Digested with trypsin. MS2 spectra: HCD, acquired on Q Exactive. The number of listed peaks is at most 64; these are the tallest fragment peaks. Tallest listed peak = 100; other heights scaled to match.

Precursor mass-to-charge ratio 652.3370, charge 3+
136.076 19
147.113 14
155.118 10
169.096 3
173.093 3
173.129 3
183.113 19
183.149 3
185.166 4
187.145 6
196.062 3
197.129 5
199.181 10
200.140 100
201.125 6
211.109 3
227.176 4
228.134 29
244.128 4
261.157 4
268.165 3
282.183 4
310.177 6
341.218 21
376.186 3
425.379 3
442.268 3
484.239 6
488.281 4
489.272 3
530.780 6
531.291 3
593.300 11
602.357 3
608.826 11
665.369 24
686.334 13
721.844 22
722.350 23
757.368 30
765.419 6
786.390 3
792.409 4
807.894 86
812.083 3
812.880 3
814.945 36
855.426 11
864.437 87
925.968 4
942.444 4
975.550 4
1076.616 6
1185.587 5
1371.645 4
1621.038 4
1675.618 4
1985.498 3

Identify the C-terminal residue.
Lysine, written K.

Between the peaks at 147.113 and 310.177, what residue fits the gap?
The gap is 163.064, which matches tyrosine (Y), residue mass 163.063.

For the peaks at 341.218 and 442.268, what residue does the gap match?
Gap 101.050: threonine (T), residue mass 101.048.

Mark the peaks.
| m/z | ion |
|---|---|
| 147.11 | y1 +K |
| 310.18 | y2 +Y |
| 484.24 | y4 +SS |
| 1185.59 | y10 |
| 593.30 | y10^2+ |
| 1371.65 | y12 +AD |
| 686.33 | y12^2+ |
| 721.84 | y13^2+ +A |
| 757.37 | y14^2+ +A |
| 807.89 | y15^2+ +T |
| 864.44 | y16^2+ +L |
| 228.13 | b2 +NL |
| 341.22 | b3 +L |
| 442.27 | b4 +T |
| 855.43 | y16-18^2+ |
| 211.11 | b2-17 |
| 200.14 | a2 |
| 173.09 | int(TA) |
| 199.18 | int(LL-28) |
| 227.18 | int(LL) |
| 244.13 | int(TAA) |
| 136.08 | imm Y |
| 722.35 | y13^2+ isotope |

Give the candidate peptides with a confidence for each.
NLLTAAADATERIMSSYK
ID confidence: 99%

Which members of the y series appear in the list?
y1, y2, y4, y10, y12, y13, y14, y15 and y16.

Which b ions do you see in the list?
b2, b3 and b4.

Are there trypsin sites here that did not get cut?
After R12; 1 in total.

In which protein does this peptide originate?
ATP-binding cassette sub-family D member 1 (Abcd1, P48410), residues 390 to 407.